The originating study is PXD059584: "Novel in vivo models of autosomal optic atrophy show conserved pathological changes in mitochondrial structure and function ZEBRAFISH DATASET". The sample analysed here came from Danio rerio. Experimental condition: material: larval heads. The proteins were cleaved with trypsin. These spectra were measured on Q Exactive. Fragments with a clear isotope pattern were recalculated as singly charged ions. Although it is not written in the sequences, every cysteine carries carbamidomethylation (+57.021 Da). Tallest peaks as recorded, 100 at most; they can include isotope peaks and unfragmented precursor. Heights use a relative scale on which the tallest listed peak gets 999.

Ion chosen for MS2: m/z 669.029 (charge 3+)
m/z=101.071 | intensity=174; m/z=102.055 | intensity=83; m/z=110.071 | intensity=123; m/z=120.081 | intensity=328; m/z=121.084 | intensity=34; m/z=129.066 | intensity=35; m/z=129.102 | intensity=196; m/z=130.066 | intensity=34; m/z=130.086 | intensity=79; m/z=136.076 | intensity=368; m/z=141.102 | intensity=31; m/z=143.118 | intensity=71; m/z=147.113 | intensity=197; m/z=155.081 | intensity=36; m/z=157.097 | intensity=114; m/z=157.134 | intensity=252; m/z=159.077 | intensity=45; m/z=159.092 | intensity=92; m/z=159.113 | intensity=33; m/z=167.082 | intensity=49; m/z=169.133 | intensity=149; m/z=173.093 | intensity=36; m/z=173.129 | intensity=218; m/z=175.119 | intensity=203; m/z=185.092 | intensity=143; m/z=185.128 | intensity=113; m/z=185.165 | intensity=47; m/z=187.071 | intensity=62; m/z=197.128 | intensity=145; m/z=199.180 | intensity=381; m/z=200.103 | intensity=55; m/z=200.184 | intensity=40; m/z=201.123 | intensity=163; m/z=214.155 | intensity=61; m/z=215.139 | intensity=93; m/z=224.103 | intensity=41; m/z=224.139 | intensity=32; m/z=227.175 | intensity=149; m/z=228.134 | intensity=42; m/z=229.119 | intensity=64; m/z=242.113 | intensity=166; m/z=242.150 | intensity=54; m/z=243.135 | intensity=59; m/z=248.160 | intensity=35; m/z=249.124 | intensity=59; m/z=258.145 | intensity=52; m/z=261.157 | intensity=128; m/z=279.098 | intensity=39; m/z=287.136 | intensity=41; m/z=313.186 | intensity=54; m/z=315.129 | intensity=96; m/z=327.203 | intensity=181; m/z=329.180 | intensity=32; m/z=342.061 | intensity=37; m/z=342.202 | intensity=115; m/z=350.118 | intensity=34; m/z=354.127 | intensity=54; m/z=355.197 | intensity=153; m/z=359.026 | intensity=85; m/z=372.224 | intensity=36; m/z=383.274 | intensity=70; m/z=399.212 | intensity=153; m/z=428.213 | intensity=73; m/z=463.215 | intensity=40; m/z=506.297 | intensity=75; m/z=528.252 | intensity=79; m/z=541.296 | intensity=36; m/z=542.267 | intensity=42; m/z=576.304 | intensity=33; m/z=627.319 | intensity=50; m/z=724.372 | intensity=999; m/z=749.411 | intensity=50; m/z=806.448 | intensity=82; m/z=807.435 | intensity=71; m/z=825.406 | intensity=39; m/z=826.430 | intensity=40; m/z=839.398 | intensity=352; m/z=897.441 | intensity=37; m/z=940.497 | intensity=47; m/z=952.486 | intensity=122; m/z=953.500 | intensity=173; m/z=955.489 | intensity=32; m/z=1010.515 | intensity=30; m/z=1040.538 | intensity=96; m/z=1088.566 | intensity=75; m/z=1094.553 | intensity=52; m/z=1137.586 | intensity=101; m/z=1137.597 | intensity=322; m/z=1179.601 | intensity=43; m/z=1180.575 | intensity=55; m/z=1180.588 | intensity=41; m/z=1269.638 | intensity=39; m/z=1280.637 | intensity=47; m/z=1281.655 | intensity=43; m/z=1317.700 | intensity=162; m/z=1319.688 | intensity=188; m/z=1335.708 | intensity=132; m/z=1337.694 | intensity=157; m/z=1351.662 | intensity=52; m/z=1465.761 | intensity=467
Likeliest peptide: LLDAQLATGGIIDPVESHR (confidence 99%)
Modifications: none | Bonds covered: 13 of 18 | Protein: Plectin isoform X1 (plecb, A0A8M9PDC8) | Organism: Danio rerio
Marked peaks:
| m/z | ion |
|---|---|
| 175.119 | y1+ |
| 399.212 | y3+ |
| 528.252 | y4+ |
| 627.319 | y5+ |
| 724.372 | y6+ |
| 839.398 | y7+ |
| 952.486 | y8+ |
| 1179.601 | y11+ |
| 1280.637 | y12+ |
| 227.175 | b2+ |
| 342.202 | b3+ |
| 541.296 | b5+ |
| 940.497 | b10+ |
| 199.180 | a2+ |
| 228.134 | internal GGI |
| 287.136 | internal ATGG |
| 313.186 | internal AQL |
| 315.129 | internal DAQ |
| 329.180 | internal TGGI |
| 428.213 | internal LDAQ |
| 101.071 | imm Q |
| 102.055 | imm E |
| 110.071 | imm H |
| 200.184 | a2+ 13C |